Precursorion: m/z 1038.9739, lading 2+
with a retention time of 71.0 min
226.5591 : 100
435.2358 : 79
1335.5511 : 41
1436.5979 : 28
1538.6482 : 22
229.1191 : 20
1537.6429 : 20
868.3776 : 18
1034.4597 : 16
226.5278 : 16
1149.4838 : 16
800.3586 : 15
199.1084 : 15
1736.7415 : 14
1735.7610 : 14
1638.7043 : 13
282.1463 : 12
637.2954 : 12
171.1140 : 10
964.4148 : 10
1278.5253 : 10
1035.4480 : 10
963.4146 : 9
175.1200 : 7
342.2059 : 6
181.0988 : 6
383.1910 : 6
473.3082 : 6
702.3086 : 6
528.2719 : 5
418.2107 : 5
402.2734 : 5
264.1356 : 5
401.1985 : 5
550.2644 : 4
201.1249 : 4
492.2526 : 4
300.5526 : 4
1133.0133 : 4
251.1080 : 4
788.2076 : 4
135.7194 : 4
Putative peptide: LDLPTTTGEDAYYSDPYR
Chance of being right: 99%
Next best: none
Calculated mass: 2075.9324 Da
Mass error: +0.4 ppm
Explained intensity: 65%
Bonds covered: 15 of 17
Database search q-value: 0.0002
Protein match: Glucosidase II subunit alpha (FOMPIDRAFT_158335, S8ECS5)
Location: 260-277
Measured neutral mass: 2075.933 Da
Residues the ladder does not order: L1-D2, P16-Y17
Marked peaks:
226.5591 : 100 "?"
435.2358 : 79 "y3"
1335.5511 : 41 "y11"
1436.5979 : 28 "y12"
1538.6482 : 22 "y13 isotope"
229.1191 : 20 "b2"
1537.6429 : 20 "y13"
868.3776 : 18 "y15++"
1034.4597 : 16 "y8"
226.5278 : 16 "?"
1149.4838 : 16 "y9"
800.3586 : 15 "y6"
199.1084 : 15 "int. PT"
1736.7415 : 14 "?"
1735.7610 : 14 "y15"
1638.7043 : 13 "y14"
282.1463 : 12 "?"
637.2954 : 12 "y5"
171.1140 : 10 "int. PT-CO"
964.4148 : 10 "y7 isotope"
1278.5253 : 10 "y10"
1035.4480 : 10 "?"
963.4146 : 9 "y7"
175.1200 : 7 "y1"
342.2059 : 6 "b3"
181.0988 : 6 "int. PT-H2O"
383.1910 : 6 "?"
473.3082 : 6 "?"
702.3086 : 6 "?"
528.2719 : 5 "?"
418.2107 : 5 "y3-NH3"
402.2734 : 5 "?"
264.1356 : 5 "?"
401.1985 : 5 "?"
550.2644 : 4 "y4"
201.1249 : 4 "a2"
492.2526 : 4 "?"
300.5526 : 4 "?"
1133.0133 : 4 "?"
251.1080 : 4 "?"
788.2076 : 4 "?"
135.7194 : 4 "?"

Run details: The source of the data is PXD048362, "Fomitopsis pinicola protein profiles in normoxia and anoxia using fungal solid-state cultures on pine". The sample analysed here came from Fomitopsis pinicola. Proteolysis was carried out with trypsin. Mass spectrometer: Orbitrap Exploris 480.